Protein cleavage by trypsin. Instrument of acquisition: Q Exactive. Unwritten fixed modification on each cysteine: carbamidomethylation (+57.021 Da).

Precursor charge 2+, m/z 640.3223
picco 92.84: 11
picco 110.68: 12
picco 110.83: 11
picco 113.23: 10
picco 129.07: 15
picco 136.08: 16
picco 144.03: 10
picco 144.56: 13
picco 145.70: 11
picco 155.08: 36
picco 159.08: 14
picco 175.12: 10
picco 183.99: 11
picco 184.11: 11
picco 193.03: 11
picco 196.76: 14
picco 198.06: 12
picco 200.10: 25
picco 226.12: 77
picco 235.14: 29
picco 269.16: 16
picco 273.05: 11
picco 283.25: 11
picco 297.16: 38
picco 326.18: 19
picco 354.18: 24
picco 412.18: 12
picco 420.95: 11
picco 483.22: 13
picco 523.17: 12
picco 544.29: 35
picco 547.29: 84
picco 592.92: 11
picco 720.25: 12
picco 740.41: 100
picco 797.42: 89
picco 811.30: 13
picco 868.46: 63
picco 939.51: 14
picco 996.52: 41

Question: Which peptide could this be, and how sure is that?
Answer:
#1 GEPGAAGPVGPSGAR 99%

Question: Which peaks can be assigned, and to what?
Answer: 740.41 y8 | 797.42 y9 | 547.29 y13(2+) | 226.12 internal-PGA | 868.46 y10 | 996.52 y12 | 297.16 internal-PGAA | 155.08 internal-PG | 544.29 y6 | 200.10 internal-GAA | 354.18 internal-PGAAG | 129.07 internal-GA | 939.51 y11 | 159.08 a2 | 483.22 b6 | 412.18 b5 | 175.12 y1

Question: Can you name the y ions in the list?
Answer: y1, y6, y8, y9, y10, y11, y12 and y13.